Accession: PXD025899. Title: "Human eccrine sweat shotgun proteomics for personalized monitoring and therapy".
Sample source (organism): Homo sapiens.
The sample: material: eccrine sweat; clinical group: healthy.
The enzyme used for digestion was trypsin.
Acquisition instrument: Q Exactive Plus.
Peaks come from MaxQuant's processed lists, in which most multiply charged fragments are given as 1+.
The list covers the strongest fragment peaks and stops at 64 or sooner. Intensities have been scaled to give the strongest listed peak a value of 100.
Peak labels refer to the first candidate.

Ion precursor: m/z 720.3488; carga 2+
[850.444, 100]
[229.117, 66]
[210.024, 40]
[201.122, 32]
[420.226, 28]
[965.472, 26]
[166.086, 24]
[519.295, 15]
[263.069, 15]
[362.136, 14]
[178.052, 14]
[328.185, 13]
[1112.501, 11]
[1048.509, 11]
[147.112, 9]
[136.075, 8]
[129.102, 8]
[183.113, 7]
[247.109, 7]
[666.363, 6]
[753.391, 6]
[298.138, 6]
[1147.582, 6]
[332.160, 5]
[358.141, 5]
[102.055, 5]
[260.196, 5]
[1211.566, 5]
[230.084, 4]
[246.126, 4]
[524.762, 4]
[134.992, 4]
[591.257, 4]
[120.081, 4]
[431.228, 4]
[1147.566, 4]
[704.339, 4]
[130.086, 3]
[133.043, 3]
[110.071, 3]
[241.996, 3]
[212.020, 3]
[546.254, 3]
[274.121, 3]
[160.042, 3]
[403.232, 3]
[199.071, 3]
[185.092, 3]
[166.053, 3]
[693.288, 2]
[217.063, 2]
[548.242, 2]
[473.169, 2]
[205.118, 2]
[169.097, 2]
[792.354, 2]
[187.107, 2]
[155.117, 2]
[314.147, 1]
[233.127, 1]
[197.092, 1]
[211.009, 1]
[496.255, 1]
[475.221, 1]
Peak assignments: y1 +K (147.112), y2 +L (260.196), y3 +C[Carbamidomethyl] (420.226), y4 +V (519.295), y5 +F (666.363), y6 +S (753.391), y7 +P (850.444), y8 +D (965.472), y9 +M[Oxidation] (1112.501), y10 +V (1211.566), b2 +VE (229.117), b3 +V (328.185), b4 +M[Oxidation] (475.221), y1-H2O (129.102), y1-NH3 (130.086), y9-CH4SO (1048.509), y9-NH3 2+ (548.242), y10-CH4SO (1147.582), a2 (201.122), internal PS (185.092), internal C[Carbamidomethyl]L-CO (246.126), internal VM[Oxidation] (247.109), internal M[Oxidation]D (263.069), internal C[Carbamidomethyl]L (274.121), internal PSF-H2O (314.147), internal PSF (332.160), internal VM[Oxidation]D (362.136), internal PSFV (431.228), internal PSFVC[Carbamidomethyl] (591.257), internal PSFVC[Carbamidomethyl]L (704.339), E immonium (102.055), F immonium (120.081), C(cam) immonium (133.043)
Likeliest peptide: VEVM[Oxidation]DPSFVC[Carbamidomethyl]LK
Reliability: 99%
Elemental formula: C63H102N14O20S2; Error: -0.4 ppm; Share of listed intensity explained: 72%; Taxon: Homo sapiens; Measured neutral mass: 1438.683 Da; Residues the ladder does not order: V1-E2